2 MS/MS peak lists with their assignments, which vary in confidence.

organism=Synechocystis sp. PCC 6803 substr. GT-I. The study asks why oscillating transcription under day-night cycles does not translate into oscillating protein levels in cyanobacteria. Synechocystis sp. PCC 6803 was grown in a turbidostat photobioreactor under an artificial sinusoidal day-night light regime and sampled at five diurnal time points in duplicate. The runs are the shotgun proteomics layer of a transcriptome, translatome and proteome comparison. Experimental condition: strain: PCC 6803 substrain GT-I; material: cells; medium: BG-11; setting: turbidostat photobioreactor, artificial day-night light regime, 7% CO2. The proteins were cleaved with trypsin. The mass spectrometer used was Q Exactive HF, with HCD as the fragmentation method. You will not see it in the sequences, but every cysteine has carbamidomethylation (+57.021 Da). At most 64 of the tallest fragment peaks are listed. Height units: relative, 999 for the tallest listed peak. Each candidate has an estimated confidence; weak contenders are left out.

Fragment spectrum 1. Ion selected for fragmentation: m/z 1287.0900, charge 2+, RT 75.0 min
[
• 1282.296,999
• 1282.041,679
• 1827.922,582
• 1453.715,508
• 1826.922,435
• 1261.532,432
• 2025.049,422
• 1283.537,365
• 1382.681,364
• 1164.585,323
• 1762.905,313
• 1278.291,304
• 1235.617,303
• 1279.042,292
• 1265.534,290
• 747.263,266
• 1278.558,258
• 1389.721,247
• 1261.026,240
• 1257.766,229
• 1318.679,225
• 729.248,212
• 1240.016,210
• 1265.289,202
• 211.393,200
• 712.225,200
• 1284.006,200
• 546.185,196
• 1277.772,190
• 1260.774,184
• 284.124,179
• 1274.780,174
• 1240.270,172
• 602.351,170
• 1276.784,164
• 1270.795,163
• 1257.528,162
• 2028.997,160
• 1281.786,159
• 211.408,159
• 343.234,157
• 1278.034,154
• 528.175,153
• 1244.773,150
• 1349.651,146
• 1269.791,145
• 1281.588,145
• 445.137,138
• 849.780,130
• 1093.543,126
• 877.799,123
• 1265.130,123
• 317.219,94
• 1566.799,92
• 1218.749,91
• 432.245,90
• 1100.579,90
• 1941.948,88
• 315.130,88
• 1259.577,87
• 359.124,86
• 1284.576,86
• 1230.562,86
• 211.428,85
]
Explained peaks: 317.219: y3, 432.245: y4, 602.351: y6, 1093.543: y10, 1164.585: y11, 1235.617: y12, 1382.681: y13, 1453.715: y14, 1566.799: y15, 1826.922: y17, 1941.948: y18, 2028.997: y19, 747.263: b7, 1100.579: y11-CH4SO, 1318.679: y13-CH4SO, 1389.721: y14-CH4SO, 729.248: b7-H2O, 284.124: internal PDA, 1827.922: y17 iso1
Candidate: CPDATSN[Deamidated]PYLAFAAM[Oxidation]LCAGIDGIK (prob. 45%)

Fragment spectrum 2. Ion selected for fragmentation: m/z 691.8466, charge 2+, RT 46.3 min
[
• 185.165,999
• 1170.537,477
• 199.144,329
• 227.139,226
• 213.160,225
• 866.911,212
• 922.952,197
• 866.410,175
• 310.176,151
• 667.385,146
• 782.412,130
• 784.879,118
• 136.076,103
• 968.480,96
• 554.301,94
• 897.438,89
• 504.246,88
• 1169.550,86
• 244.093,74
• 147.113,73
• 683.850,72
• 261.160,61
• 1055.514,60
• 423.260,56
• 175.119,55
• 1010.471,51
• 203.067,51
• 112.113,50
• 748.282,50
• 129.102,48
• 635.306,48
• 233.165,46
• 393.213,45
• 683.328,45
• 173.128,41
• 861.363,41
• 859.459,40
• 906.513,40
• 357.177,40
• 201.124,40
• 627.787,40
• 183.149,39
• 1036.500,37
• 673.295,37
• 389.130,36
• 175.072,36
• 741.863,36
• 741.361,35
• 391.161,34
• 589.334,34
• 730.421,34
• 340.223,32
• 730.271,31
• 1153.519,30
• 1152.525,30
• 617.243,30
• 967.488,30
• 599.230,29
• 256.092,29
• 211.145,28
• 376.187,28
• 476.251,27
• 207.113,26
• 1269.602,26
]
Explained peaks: 147.113: y1, 310.176: y2, 423.260: y3, 554.301: y4, 667.385: y5, 782.412: y6, 897.438: y7, 968.480: y8, 1055.514: y9, 1170.537: y10, 1269.602: y11, 635.306: y11++, 213.160: b2, 129.102: y1-H2O, 1152.525: y10-H2O, 1153.519: y10-NH3, 185.165: a2, 683.328: precursor-NH3++, 175.072: internal N[Deamidated]S-CO, 203.067: internal N[Deamidated]S, 389.130: internal N[Deamidated]SAD, 136.076: Y immonium
Candidate: LVN[Deamidated]SADN[Deamidated]LMIYK (prob. 99%)
Precursor mass error: -0.9 ppm
Protein: Glutamine synthetase (glnA, P77961)
Organism: Synechocystis sp.
Residues whose order the peaks leave open: none